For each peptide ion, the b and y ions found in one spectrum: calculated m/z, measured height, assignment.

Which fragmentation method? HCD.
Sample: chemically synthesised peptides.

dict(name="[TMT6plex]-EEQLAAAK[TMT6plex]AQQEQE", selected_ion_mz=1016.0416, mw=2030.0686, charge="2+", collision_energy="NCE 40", mz=[148.060, 359.213, 488.255, 616.314, 650.387, 685.906, 729.398, 749.935, 800.435, 813.964, 871.472, 878.486, 942.509, 1089.574, 1160.611, 1231.648], y=[6, 58, 58, 100, 36, 23, 69, 23, 66, 16, 47, 21, 35, 9, 8, 8], ann=["y1", "b1", "b2", "b3", "b8²⁺", "b9²⁺", "b4", "b10²⁺", "b5", "b11²⁺", "b6", "b12²⁺", "b7", "y7", "y8", "y9"])

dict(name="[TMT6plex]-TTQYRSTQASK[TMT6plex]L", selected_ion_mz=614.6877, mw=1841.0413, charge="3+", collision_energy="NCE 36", mz=[331.218, 432.266, 440.248, 489.360, 560.324, 576.392, 598.317, 641.869, 647.429, 705.899, 723.387, 756.423, 775.488, 876.535, 963.567], y=[24, 20, 56, 24, 96, 88, 36, 20, 100, 16, 32, 40, 36, 24, 52], ann=["b1", "b2", "b5²⁺", "y2", "b3", "y3", "b8²⁺", "y9²⁺", "y4", "y10²⁺", "b4", "y11²⁺", "y5", "y6", "y7"])

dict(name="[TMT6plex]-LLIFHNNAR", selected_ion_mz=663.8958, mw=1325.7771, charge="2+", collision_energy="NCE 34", mz=[175.119, 246.156, 343.254, 360.199, 379.688, 427.279, 456.338, 474.242, 484.300, 541.321, 569.422, 576.840, 611.301, 716.491, 758.369, 853.550, 871.453, 984.537, 1081.636, 1152.673], y=[48, 9, 100, 7, 3, 10, 81, 15, 22, 30, 64, 27, 30, 46, 59, 16, 44, 67, 4, 14], ann=["y1", "y2", "b1", "y3", "y6²⁺", "b5²⁺", "b2", "y4", "b6²⁺", "b7²⁺", "b3", "b8²⁺", "y5", "b4", "y6", "b5", "y7", "y8", "b7", "b8"])

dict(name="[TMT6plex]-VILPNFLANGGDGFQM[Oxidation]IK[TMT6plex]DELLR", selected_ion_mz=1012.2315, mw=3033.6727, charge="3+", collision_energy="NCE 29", mz=[175.119, 288.203, 329.239, 401.287, 442.323, 501.811, 530.330, 555.407, 558.353, 631.871, 645.357, 652.460, 695.900, 769.434, 797.945, 855.458, 883.969, 912.480, 913.571, 969.501, 1002.615, 1005.020, 1026.655, 1061.562, 1097.692, 1115.699, 1192.118, 1195.669, 1211.735, 1240.644, 1253.182, 1262.734, 1268.756, 1297.186, 1317.704, 1353.728, 1374.246, 1390.793, 1430.788, 1440.805, 1594.882, 1823.952], y=[19, 5, 43, 11, 59, 2, 48, 100, 3, 1, 8, 2, 2, 2, 63, 2, 3, 6, 20, 8, 8, 5, 15, 3, 11, 3, 2, 3, 7, 45, 15, 3, 3, 12, 2, 15, 2, 4, 7, 58, 4, 2], ann=["y1", "y2", "b1", "y3", "b2", "y6²⁺", "y4", "b3", "y7²⁺", "y8²⁺", "y5", "b4", "y9²⁺", "y10²⁺", "y11²⁺", "y12²⁺", "y13²⁺", "y14²⁺", "b6", "y15²⁺", "y6", "y16²⁺", "b7", "y17²⁺", "b8", "y7", "y19²⁺", "b18²⁺", "b9", "y20²⁺", "b19²⁺", "y8", "b10", "y21²⁺", "b20²⁺", "y22²⁺", "b21²⁺", "y9", "b22²⁺", "b12", "y11", "y14"])

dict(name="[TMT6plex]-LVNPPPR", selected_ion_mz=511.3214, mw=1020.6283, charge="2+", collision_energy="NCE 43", mz=[175.119, 272.172, 343.254, 369.224, 442.323, 466.277, 556.366, 580.320, 653.418, 679.389], y=[38, 7, 37, 10, 30, 47, 100, 9, 4, 12], ann=["y1", "y2", "b1", "y3", "b2", "y4", "b3", "y5", "b4", "y6"])

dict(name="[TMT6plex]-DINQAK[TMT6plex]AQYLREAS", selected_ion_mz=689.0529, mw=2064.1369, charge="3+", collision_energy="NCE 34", mz=[345.197, 458.281, 564.843, 572.324, 600.361, 664.390, 700.383, 745.922, 802.464, 804.439, 860.981, 937.474], y=[100, 20, 80, 40, 40, 80, 20, 40, 20, 20, 40, 20], ann=["b1", "b2", "b6²⁺", "b3", "b7²⁺", "b8²⁺", "b4", "b9²⁺", "b10²⁺", "y12²⁺", "y13²⁺", "y8"])

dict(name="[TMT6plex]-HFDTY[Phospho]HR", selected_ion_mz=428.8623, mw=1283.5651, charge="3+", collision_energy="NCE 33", mz=[156.593, 175.119, 184.118, 278.107, 312.178, 315.166, 328.631, 367.229, 386.145, 459.679, 555.208, 629.324, 656.255, 771.282, 918.351], y=[9, 54, 16, 9, 28, 44, 13, 100, 6, 10, 27, 20, 41, 23, 8], ann=["y2²⁺", "y1", "b1²⁺", "y3²⁺", "y2", "b3²⁺", "y4²⁺", "b1", "y5²⁺", "y6²⁺", "y3", "b3", "y4", "y5", "y6"])

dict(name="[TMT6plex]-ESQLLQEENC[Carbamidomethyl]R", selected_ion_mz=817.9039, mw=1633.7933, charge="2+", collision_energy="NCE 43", mz=[175.119, 335.150, 359.213, 446.245, 449.193, 574.303, 578.235, 687.387, 707.278, 800.472, 835.336, 928.530], y=[47, 12, 58, 46, 14, 100, 12, 51, 4, 13, 4, 4], ann=["y1", "y2", "b1", "b2", "y3", "b3", "y4", "b4", "y5", "b5", "y6", "b6"])

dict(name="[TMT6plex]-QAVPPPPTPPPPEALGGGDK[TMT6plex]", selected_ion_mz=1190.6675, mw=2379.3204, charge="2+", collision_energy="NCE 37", mz=[358.229, 376.276, 429.266, 491.303, 528.334, 548.324, 585.322, 605.346, 625.387, 633.848, 662.367, 682.375, 775.451, 829.951, 846.488, 878.478, 927.004, 1072.584, 1169.636, 1266.689, 1363.742, 1561.842, 1658.895, 1755.948], y=[28, 20, 100, 2, 95, 2, 14, 4, 10, 13, 12, 43, 4, 51, 6, 19, 19, 8, 27, 17, 29, 2, 6, 2], ann=["b1", "y1", "b2", "y2", "b3", "y3", "y10²⁺", "y4", "b4", "y11²⁺", "y5", "y12²⁺", "y6", "y15²⁺", "y7", "y16²⁺", "y17²⁺", "y9", "y10", "y11", "y12", "y14", "y15", "y16"])

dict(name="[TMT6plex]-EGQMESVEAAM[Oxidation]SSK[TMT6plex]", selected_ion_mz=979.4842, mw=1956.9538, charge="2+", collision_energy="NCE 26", mz=[359.213, 376.276, 416.234, 463.308, 544.293, 550.340, 675.333, 697.375, 768.412, 804.376, 839.449, 891.408, 968.492, 990.476, 1067.560, 1119.519, 1154.592, 1190.556, 1261.593, 1283.635, 1408.629, 1414.676, 1599.756], y=[92, 63, 15, 40, 56, 56, 37, 23, 43, 100, 65, 42, 62, 71, 23, 100, 61, 57, 45, 42, 23, 30, 54], ann=["b1", "y1", "b2", "y2", "b3", "y3", "b4", "y4", "y5", "b5", "y6", "b6", "y7", "b7", "y8", "b8", "y9", "b9", "b10", "y10", "b11", "y11", "y13"])

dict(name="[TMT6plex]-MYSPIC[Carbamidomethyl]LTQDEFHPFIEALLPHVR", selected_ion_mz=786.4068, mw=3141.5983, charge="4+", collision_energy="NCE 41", mz=[175.119, 206.127, 254.653, 274.187, 361.211, 411.246, 508.299, 524.274, 611.306, 621.383, 708.359, 734.467, 805.504, 821.443, 926.434, 934.547, 981.474, 1047.631, 1094.558, 1194.699, 1291.752, 1428.811, 1567.733], y=[15, 2, 4, 3, 17, 6, 50, 27, 100, 11, 3, 7, 15, 41, 4, 12, 14, 8, 3, 7, 64, 5, 2], ann=["y1", "y3²⁺", "y4²⁺", "y2", "b1", "y3", "y4", "b2", "b3", "y5", "b4", "y6", "y7", "b5", "b13²⁺", "y8", "b6", "y9", "b7", "y10", "y11", "y12", "b11"])

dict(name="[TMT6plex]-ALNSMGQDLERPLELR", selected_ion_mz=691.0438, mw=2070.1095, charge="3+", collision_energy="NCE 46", mz=[175.119, 288.203, 301.207, 314.195, 392.245, 414.291, 417.246, 513.309, 528.334, 530.330, 570.822, 615.366, 627.382, 663.362, 722.874, 746.407, 783.484, 803.428, 892.464, 931.487, 1046.514, 1288.641], y=[100, 77, 54, 2, 6, 34, 6, 13, 48, 7, 1, 50, 44, 2, 2, 13, 1, 11, 2, 3, 11, 2], ann=["y1", "y2", "b1", "y5²⁺", "y6²⁺", "b2", "y3", "y8²⁺", "b3", "y4", "y9²⁺", "b4", "y5", "y11²⁺", "b11²⁺", "b5", "y6", "b6", "b14²⁺", "b7", "b8", "b10"])

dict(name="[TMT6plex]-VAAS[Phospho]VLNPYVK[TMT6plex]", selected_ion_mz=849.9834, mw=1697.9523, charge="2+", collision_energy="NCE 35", mz=[329.239, 376.276, 400.276, 471.313, 475.344, 638.407, 735.460, 849.503, 962.587, 964.507, 1061.656, 1370.728], y=[54, 73, 41, 28, 30, 7, 100, 54, 18, 10, 10, 2], ann=["b1", "y1", "b2", "b3", "y2", "y3", "y4", "y5", "y6", "b7", "y7", "y10"])

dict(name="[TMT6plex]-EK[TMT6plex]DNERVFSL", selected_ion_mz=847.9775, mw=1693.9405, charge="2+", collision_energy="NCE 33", mz=[219.134, 359.213, 537.795, 615.846, 621.372, 665.380, 668.875, 738.914, 750.414, 782.430, 831.498, 864.457, 945.541, 979.484, 1074.583, 1336.742], y=[3, 15, 4, 53, 29, 12, 30, 24, 6, 26, 100, 91, 5, 8, 14, 5], ann=["y2", "b1", "b5²⁺", "b6²⁺", "y5", "b7²⁺", "y9²⁺", "b8²⁺", "y6", "b9²⁺", "b3", "y7", "b4", "y8", "b5", "y9"])